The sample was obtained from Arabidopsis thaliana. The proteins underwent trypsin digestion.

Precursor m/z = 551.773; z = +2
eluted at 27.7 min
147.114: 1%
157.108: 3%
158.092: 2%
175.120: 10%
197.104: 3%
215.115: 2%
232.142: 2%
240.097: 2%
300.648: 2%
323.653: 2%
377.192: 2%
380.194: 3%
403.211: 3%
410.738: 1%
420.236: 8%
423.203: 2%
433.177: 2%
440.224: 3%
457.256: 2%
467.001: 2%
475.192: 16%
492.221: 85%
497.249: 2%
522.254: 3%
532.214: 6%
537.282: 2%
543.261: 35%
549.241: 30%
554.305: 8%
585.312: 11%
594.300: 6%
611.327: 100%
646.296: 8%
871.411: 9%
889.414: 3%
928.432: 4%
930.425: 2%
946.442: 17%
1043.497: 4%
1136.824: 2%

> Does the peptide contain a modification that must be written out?
No, none.

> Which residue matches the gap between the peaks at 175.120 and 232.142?
That is a gap of 57.022, so it matches glycine (G) (residue mass 57.021).

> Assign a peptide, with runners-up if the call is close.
{"RGYDGPPQGR": "99%"}

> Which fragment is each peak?
157.108 y1-H2O, 158.092 y1-NH3, 175.120 y1, 197.104 b2-NH3, 215.115 y2-NH3, 232.142 y2, 323.653 b6^2+, 377.192 b3, 380.194 int. GPPQ, 433.177 int. YDGP, 440.224 y4-NH3, 457.256 y4, 475.192 b4-NH3, 492.221 b4, 532.214 b5-NH3, 537.282 y5-NH3, 543.261 prec-NH3^2+, 549.241 b5, 554.305 y5, 594.300 y6-NH3, 611.327 y6, 646.296 b6, 871.411 b8, 889.414 y8, 928.432 b9, 946.442 y9

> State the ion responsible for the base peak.
The peak at m/z 611.327 belongs to y6, i.e. the last 6 residues (GPPQGR), charge 1+.

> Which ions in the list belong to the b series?
b3, b4, b5, b6, b8 and b9.

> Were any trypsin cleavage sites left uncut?
missed=1; after R1.

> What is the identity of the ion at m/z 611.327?
m/z 611.327 corresponds to y6, i.e. the last 6 residues (GPPQGR), charge 1+.